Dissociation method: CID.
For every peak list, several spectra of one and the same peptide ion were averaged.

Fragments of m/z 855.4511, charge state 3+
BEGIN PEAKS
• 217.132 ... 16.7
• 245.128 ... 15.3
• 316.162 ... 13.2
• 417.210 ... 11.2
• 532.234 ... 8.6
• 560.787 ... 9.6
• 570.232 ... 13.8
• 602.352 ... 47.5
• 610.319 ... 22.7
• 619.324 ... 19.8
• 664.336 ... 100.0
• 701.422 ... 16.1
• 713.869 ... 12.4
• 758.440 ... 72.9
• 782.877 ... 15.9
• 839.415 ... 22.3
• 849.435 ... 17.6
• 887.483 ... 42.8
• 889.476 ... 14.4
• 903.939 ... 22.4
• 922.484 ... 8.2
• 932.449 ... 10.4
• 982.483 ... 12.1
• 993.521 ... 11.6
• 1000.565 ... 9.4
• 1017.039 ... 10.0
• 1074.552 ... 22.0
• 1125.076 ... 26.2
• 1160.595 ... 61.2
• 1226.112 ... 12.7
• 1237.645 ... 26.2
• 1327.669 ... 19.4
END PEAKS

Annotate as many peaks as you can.
217.13 [a2], 245.13 [b2], 316.16 [b3], 417.21 [b4], 532.23 [b5], 560.79 [b11-H2O 2+], 570.23 [internal-PDDLE], 602.35 [y5], 610.32 [b12-H2O 2+], 619.32 [b12 2+], 664.34 [y12 2+], 701.42 [y6], 713.87 [y13 2+], 758.44 [y7], 782.88 [b15 2+], 839.42 [b16 2+], 849.44 [precursor-H2O 3+], 887.48 [y8], 903.94 [b17 2+], 932.45 [b18 2+], 1000.57 [y9], 1017.04 [y19 2+], 1074.55 [y20 2+], 1125.08 [y21 2+], 1160.60 [y22 2+], 1226.11 [y23 2+], 1237.65 [b12], 1327.67 [y12]

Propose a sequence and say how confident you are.
IMATN[Deamidated]GVVHLTVPDDLEGVSNILR, 0.99